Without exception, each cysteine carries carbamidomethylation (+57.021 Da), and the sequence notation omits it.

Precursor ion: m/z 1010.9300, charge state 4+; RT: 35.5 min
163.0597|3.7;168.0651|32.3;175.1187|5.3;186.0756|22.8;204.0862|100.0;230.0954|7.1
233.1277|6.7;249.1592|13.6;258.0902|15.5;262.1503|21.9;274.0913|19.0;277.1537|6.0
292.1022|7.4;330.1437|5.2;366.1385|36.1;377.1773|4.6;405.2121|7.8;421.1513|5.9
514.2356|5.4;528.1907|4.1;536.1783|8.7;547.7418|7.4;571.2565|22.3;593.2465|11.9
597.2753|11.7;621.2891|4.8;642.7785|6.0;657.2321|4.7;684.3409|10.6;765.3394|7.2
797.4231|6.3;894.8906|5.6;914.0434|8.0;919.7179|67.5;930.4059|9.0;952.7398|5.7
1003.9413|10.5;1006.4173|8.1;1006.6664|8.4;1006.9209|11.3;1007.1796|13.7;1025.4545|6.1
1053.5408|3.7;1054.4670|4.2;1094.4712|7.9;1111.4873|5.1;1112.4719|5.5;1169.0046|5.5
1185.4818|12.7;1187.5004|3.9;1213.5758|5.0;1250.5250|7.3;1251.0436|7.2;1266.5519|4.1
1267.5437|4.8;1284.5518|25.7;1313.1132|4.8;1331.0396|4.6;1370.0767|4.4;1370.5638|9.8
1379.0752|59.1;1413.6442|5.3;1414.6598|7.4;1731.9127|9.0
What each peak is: 175.1187: y1 +R, 262.1503: y2 +S, 377.1773: y3 +D, 514.2356: y4 +H, 571.2565: y5 +G, 684.3409: y6 +I, 797.4231: y7 +L, 1053.5408: y9 +QQ, 1213.5758: y10 +C, 1413.6442: y12 +AE, 894.8906: y15^2 +NTC, 930.4059: y16^2 +A, 1003.9413: y17^2 +F, 1054.4670: y18^2 +T, 1111.4873: y19^2 +N, 1169.0046: y20^2 +D, 1250.5250: y21^2 +Y, 1379.0752: y23^2 +PC, 919.7179: y23^3, 952.7398: y24^3 +V, 277.1537: b2 +YI, 405.2121: b3 +Q, 621.2891: b5 +TD, 765.3394: b7 +SG, 1025.4545: b9 +PY, 1185.4818: b10 +C, 1284.5518: b11 +V, 1370.0767: y23-H2O^2, 1370.5638: y23-NH3^2, 1266.5519: b11-H2O, 249.1592: a2, 1006.4173: prec-H2O^4, 1006.6664: prec-NH3^4, 230.0954: int(PC-CO), 258.0902: int(PC), 421.1513: int(PYC), 536.1783: int(PCYD), 1006.9209: prec-NH3^4 iso1, 1007.1796: prec-NH3^4 iso2, 1414.6598: y12 iso1
First choice: YIQTDSGPYCVPCYDNTFANTCAECQQLIGHDSR [0.99]
Modified residues: only the fixed ones
Theoretical neutral mass: 4039.6870 Da
Precursor mass error: +1.0 ppm

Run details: Digestion protease: trypsin. Fragmented using HCD.